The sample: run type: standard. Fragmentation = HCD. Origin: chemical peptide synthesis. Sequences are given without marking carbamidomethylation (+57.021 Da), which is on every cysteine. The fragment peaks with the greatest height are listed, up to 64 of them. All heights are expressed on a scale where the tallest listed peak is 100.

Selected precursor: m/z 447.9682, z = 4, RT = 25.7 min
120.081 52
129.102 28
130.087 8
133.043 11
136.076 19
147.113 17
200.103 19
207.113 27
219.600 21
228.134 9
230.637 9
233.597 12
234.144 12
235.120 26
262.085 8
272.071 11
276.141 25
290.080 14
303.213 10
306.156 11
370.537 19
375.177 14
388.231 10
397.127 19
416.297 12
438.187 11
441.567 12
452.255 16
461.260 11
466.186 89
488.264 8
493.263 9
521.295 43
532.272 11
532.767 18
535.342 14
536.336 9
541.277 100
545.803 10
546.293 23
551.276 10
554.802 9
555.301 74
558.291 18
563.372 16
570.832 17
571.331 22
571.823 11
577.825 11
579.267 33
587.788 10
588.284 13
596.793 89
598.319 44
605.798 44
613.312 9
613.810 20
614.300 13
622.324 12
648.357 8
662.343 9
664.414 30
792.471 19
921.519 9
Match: PHACIECEQTFLRK - 99%
Chemical formula: C76H121N23O23S2
Precursor mass error: -0.6 ppm
Bonds covered: 12 of 13
Interpreted peaks: 147.11 = y1; 303.21 = y2; 416.30 = y3; 563.37 = y4; 664.41 = y5; 792.47 = y6; 921.52 = y7; 461.26 = y7^2; 541.28 = y8^2; 605.80 = y9^2; 662.34 = y10^2; 235.12 = b2; 306.16 = b3; 466.19 = b4; 233.60 = b4^2; 579.27 = b5; 129.10 = y1-18; 130.09 = y1-17; 388.23 = y6-17^2; 452.26 = y7-18^2; 532.27 = y8-18^2; 532.77 = y8-17^2; 596.79 = y9-18^2; 551.28 = a5; 262.09 = internal EC-28; 272.07 = internal EC-18; 290.08 = internal EC; 120.08 = F immonium; 133.04 = C(cam) immonium